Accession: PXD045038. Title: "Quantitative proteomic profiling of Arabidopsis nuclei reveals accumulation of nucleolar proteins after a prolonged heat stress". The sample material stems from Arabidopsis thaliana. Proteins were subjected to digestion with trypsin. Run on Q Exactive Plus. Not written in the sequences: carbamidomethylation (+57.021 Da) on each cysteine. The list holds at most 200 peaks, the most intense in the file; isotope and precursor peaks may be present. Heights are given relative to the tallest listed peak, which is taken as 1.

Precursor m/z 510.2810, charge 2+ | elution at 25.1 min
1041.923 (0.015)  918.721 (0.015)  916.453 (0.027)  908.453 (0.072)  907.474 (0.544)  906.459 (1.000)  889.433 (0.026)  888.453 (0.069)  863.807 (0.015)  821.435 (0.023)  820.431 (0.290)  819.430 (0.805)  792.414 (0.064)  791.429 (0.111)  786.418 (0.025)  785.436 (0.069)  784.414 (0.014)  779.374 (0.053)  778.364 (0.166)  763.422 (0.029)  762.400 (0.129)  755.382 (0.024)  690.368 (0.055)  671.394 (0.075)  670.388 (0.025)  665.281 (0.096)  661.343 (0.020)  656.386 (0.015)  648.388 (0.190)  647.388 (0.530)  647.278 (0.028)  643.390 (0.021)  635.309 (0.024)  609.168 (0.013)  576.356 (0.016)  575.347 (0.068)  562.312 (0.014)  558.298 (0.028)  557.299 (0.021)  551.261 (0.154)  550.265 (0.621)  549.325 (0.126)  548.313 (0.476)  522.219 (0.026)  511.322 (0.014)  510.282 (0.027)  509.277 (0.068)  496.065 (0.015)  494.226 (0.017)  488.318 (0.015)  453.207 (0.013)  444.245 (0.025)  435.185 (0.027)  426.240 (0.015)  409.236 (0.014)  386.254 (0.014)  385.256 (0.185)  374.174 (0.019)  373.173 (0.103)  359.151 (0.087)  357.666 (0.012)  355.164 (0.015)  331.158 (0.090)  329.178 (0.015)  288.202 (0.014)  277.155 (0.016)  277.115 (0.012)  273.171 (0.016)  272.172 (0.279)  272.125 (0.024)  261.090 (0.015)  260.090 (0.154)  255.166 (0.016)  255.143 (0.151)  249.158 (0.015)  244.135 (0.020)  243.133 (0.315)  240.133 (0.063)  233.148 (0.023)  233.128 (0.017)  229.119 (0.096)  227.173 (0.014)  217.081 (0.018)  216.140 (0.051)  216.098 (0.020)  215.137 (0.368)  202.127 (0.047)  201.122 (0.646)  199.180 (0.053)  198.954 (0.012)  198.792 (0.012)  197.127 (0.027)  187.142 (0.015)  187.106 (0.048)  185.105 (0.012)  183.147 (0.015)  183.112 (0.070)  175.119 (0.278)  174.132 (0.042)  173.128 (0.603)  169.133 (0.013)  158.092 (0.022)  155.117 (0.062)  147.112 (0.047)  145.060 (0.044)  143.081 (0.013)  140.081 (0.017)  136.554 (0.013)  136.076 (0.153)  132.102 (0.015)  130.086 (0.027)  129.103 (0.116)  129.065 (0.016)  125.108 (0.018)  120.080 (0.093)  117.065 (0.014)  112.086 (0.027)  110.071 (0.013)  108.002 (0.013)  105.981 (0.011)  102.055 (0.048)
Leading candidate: ISGDVYIPR [firm, 99%]
Molecular formula: C46H74N12O14
Monoisotopic mass: 1018.5447 Da
Cleavages seen: 8 of 8
Organism: Arabidopsis thaliana
Neutral mass: 1018.547 Da
Order not shown by the fragments: none
Interpreted peaks: y1 = 175.119, y2 = 272.172, y3 = 385.256, y4 = 548.313, y5 = 647.388, y6 = 762.400, y7 = 819.430, y8 = 906.459, b2 = 201.122, b4 = 373.173, b6 = 635.309, y1-NH3 = 158.092, y2-NH3 = 255.143, y8-H2O = 888.453, y8-NH3 = 889.433, b2-H2O = 183.112, b3-H2O = 240.133, b4-H2O = 355.164, a2 = 173.128, p++ = 510.282, internal SG-CO = 117.065, internal SG = 145.060, internal YI-CO = 249.158, internal SGD = 260.090, internal GDV = 272.125, internal YI = 277.155, internal GDVY = 435.185, imm R-NH3 = 112.086, imm Y = 136.076, a2 M+1 = 174.132, b2 M+1 = 202.127, internal SGD M+1 = 261.090, b4 M+1 = 374.174, y5 M+1 = 648.388, y7 M+1 = 820.431, y7 M+2 = 821.435